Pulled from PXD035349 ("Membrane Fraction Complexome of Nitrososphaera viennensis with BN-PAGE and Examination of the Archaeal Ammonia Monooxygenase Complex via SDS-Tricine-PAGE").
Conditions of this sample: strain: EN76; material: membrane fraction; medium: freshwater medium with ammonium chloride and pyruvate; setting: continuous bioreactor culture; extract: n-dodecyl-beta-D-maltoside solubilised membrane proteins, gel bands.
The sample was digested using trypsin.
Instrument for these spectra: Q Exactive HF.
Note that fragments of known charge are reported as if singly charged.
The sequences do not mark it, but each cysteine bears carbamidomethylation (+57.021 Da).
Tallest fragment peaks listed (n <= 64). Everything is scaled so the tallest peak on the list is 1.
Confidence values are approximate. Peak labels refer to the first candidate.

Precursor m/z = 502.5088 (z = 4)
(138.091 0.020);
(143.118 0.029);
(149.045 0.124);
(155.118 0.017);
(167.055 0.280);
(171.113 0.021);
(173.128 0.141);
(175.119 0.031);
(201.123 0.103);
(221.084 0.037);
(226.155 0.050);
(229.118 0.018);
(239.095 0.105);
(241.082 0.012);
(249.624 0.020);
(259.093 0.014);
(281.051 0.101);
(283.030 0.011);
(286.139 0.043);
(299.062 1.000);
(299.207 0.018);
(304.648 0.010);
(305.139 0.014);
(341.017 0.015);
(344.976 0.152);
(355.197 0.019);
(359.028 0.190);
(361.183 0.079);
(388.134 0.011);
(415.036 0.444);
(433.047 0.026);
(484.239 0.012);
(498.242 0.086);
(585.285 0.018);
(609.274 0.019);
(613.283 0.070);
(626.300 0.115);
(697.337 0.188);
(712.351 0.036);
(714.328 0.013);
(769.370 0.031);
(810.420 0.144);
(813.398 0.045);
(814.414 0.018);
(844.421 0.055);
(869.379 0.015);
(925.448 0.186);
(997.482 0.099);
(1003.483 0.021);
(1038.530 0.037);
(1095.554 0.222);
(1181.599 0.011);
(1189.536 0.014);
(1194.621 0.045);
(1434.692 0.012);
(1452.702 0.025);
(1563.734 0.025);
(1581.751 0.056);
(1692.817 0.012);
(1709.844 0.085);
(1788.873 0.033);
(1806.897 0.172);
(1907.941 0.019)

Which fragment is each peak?
a2 = 173.128, y1 = 175.119, b2 = 201.123, y4++ = 249.624, internal-EVG = 286.139, y5-H2O++ = 304.648, y5-NH3++ = 305.139, internal-PKE = 355.197, y3 = 361.183, internal-EEE = 388.134, internal-PKEE = 484.239, y4 = 498.242, y5-NH3 = 609.274, internal-PKEEE = 613.283, y5 = 626.300, y6 = 697.337, internal-PKEEEV = 712.351, y7 = 810.420, b7 = 813.398, y8 = 925.448, y9 = 1038.530, y10 = 1095.554, y11 = 1194.621, y13-H2O = 1434.692, y13 = 1452.702, y14-H2O = 1563.734, y14 = 1581.751, y15-NH3 = 1692.817, y15 = 1709.844, y16-H2O = 1788.873, y16 = 1806.897, y17 = 1907.941

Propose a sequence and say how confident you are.
VTPKEEEVGLDLAQHGER, probability 99%

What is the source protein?
Ammonium transporter (amt1, A0A060HFT5), residues 480 to 497.

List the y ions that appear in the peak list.
y1, y3, y4, y5, y6, y7, y8, y9, y10, y11, y13, y14, y15, y16 and y17.

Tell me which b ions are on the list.
b2 and b7.

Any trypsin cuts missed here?
1 missed, following K4.